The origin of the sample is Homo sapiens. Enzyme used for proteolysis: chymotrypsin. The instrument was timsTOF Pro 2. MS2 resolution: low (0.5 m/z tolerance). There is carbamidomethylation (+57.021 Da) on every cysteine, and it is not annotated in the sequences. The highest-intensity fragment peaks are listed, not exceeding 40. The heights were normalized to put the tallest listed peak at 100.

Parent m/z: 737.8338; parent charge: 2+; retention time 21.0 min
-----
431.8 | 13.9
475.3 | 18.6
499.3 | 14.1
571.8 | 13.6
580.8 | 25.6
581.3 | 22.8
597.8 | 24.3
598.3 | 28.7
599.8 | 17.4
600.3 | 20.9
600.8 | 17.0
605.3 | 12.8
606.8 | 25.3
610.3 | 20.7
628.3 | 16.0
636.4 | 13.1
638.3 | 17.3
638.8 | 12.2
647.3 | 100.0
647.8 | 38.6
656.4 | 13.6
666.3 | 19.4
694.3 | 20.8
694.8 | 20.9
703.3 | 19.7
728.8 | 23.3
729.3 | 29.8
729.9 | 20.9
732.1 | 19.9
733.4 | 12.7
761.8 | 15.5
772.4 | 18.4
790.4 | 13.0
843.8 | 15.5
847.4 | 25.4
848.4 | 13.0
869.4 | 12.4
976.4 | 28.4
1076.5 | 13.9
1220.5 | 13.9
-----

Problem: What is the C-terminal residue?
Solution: Tyrosine, written Y.

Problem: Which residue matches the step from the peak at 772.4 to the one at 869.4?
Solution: The residue mass of proline (P) is 97.1, which matches the gap of 97.0.

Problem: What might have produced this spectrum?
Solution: SPAGSVEGSPMHGVY
Posterior probability: 99%

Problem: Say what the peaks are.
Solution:
y4	475.3
y6	703.3
y7	790.4
y8	847.4
y9	976.4
y14++	694.3
b6	499.3
b7	628.3
b9	772.4
b10	869.4
b13++	597.8
b14++	647.3
a7	600.3
b7-H2O or y12++	610.3
p-H2O++	728.8
y8 M+1	848.4

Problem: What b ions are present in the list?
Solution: b6, b7, b9, b10, b13 and b14.

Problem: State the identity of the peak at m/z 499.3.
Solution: Peak at m/z 499.3, assigned b6: the first 6 residues (SPAGSV), charge 1+.